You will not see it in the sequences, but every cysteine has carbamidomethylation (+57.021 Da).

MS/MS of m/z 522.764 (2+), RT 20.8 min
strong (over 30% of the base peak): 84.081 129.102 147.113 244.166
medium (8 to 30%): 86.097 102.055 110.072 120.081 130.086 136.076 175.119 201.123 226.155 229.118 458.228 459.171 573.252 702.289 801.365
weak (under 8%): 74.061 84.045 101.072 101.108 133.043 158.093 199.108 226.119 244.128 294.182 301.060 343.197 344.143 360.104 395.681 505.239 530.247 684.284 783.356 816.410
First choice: VEDDVKDPK, 95%
Modifications: none | Chemical formula: C44H73N11O18 | Intensity explained: 76% | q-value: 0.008 | Order not fixed by the main ion series: V1-E2, V5-D7
Interpreted peaks:
ion	m/z
y2	244.17
y1-H2O	129.10
imm. K-NH3	84.08
y1	147.11
a2	201.12
y1-NH3	130.09
b2	229.12
b4	459.17
y2-H2O	226.16
b7	801.37
imm. E	102.06
internal DDVK	458.23
internal DVK	343.20
imm. E-H2O	84.05
imm. K	101.11
internal EDD	360.10
internal KD	244.13
y7	816.41
b7-H2O	783.36
b3	344.14

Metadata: Organism(s): Arabidopsis thaliana. Sample conditions: strain: Col-0; material: roots; treatment: naphthyl acetic acid; dose: 5 µM; time: 3 days after treatment (17 days growth); medium: 0.3x Murashige and Skoog, 1% sucrose, liquid; extract: anti-GFP co-immunoprecipitation of crosslinked microsomes. Cleavage enzyme: trypsin. The measurements were made on Q Exactive.